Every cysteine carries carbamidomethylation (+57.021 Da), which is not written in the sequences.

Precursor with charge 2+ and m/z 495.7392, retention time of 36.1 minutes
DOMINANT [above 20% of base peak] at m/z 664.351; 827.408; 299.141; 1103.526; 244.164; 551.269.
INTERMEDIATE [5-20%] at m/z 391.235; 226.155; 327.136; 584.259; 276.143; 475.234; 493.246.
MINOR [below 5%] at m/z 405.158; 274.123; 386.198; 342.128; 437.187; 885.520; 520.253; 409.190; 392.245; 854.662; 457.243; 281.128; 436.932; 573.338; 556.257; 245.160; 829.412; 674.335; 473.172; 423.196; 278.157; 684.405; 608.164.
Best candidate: YYICFPK (high, 99%)
Monoisotopic mass: 989.4681 Da | Precursor mass error: -4.3 ppm | Intensity explained: 74% | Bond coverage: 5 of 6 | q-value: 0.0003 | Residues whose order the peaks leave open: P6-K7
Labelled peaks:
m/z 664.351: y_5
m/z 827.408: y_6
m/z 299.141: a_2
m/z 244.164: y_2
m/z 551.269: y_4
m/z 391.235: y_3
m/z 226.155: y_2-H2O
m/z 327.136: b_2
m/z 584.259: int. YICF
m/z 405.158: int. CFP
m/z 274.123: int. IC
m/z 437.187: int. YIC

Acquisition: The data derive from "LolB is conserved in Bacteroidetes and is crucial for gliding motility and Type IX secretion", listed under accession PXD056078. The sample was obtained from Flavobacterium johnsoniae. Digestion was done with trypsin. MS instrument: timsTOF Pro.